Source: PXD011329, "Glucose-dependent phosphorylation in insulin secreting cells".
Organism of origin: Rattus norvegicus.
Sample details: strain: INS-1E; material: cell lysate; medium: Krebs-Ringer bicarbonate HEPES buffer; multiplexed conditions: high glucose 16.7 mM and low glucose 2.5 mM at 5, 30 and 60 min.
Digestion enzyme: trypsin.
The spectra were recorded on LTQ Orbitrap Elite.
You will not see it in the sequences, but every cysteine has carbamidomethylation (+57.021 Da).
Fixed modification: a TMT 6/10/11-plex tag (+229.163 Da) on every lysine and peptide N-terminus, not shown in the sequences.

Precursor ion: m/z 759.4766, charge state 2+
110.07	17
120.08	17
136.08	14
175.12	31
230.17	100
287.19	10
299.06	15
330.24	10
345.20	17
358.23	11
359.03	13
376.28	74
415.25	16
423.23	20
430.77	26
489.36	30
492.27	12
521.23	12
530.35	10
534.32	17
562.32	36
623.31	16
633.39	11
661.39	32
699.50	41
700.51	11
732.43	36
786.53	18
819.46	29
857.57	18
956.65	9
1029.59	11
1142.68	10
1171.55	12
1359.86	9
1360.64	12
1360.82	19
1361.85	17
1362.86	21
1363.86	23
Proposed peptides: {"GAGFVASPLLK": "secure, 99%"}
Chemical formula: C66[13C]8H122N14[15N]2O17 | Monoisotopic mass: 1516.9383 Da | Precursor error: +0.2 ppm | Intensity explained: 61% | Cleavages seen: 9 of 10 | Protein's organism: Rattus norvegicus | Precursor neutral mass: 1516.939 Da | Order taken from the database: P8-L9
Ions assigned: {"imm(F)": 120.08, "tag ion": 230.17, "b1+": 287.19, "a2+": 330.24, "b2+": 358.23, "y1+": 376.28, "b3+": 415.25, "y2+": 489.36, "a4+": 534.32, "b4+": 562.32, "a5+": 633.39, "b5+": 661.39, "y4+": 699.50, "b6+": 732.43, "y5+": 786.53, "b7+": 819.46, "y6+": 857.57, "b9+": 1029.59, "b10+": 1142.68}